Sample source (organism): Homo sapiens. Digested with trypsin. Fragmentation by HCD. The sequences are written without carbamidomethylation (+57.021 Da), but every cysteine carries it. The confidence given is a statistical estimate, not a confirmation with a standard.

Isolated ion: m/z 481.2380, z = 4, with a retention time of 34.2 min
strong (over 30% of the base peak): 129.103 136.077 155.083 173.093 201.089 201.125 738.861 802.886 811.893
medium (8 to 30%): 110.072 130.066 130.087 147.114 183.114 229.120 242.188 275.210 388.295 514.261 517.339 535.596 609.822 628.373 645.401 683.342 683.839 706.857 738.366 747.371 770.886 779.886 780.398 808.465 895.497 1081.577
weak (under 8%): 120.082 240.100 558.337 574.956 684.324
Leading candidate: AEVEQM[+15.9949]HWSYQELKK
Est. probability: 99%
Runners-up: none
PTMs: oxidation on M6
Calculated mass: 1920.9040 Da
Intensity explained: 77%
Measured neutral mass: 1920.923 Da
Order not fixed by the main ion series: A1-E2
Fragment ions: {"y1+": 147.114, "y2+": 275.210, "y3+": 388.295, "y4+": 517.339, "y5+": 645.401, "y6+": 808.465, "y7+": 895.497, "y8+": 1081.577, "y9++": 609.822, "y10++": 683.342, "y11++": 747.371, "y12++": 811.893, "b2+": 201.089, "y1-H2O+": 129.103, "y1-NH3+": 130.087, "y5-NH3+": 628.373, "y11-H2O++": 738.366, "y11-NH3++": 738.861, "y12-H2O++": 802.886, "a2+": 173.093, "internal EV-CO": 201.125, "internal EV": 229.120, "internal LK": 242.188, "immonium H": 110.072, "immonium Y": 136.077, "y10++ isotope": 683.839}